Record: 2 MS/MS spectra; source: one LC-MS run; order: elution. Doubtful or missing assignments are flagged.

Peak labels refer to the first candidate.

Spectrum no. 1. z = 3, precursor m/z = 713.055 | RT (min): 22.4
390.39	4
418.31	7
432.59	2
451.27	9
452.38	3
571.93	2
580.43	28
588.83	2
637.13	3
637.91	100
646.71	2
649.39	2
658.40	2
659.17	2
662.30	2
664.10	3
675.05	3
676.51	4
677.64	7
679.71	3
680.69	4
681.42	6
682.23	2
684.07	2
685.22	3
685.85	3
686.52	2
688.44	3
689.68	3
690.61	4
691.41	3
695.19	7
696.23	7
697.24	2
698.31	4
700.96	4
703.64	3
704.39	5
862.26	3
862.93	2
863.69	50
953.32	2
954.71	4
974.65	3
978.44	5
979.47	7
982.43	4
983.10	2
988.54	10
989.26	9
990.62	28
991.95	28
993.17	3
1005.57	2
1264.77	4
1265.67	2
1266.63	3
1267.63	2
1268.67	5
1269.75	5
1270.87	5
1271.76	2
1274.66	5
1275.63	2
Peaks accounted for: 451.27 [y1 +K(+304.21)] | 863.69 [y6] | 978.44 [y7 +D] | 418.31 [b1 +(+304.21)-I] | 580.43 [b8++] | 1274.66 [b9 +D] | 637.91 [b9++] | 686.52 [b10++ +P] | 390.39 [a1] | 452.38 [y1 M+1] | 1275.63 [b9 M+1]
Likeliest peptide: (+304.21)-ITRPGNTDDPSGGNK(+304.21) 0.85; else something unlisted 0.15
Intensity explained: 48%

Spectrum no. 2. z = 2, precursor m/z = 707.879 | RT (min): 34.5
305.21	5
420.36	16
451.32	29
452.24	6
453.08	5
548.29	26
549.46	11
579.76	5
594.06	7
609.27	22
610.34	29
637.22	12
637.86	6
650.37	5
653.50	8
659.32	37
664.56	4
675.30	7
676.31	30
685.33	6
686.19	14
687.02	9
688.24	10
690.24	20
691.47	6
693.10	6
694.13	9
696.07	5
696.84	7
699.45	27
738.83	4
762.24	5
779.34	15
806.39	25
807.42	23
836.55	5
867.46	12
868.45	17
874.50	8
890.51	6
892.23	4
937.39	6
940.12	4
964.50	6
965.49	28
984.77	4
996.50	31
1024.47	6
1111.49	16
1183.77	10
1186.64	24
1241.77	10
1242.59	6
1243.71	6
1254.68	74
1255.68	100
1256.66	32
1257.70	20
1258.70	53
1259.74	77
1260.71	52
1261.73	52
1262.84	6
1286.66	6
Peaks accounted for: -
Likeliest peptide: not identified

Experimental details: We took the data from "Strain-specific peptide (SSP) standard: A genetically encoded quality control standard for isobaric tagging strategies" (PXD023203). Taxonomy: Mus musculus. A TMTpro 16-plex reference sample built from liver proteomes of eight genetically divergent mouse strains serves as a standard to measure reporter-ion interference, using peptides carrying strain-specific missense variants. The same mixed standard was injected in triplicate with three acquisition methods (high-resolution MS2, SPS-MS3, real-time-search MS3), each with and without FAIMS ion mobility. Digestion: trypsin. Instrument: Orbitrap Eclipse; fragmentation: CID. Fragment masses are of low resolution, good to about 0.5 m/z.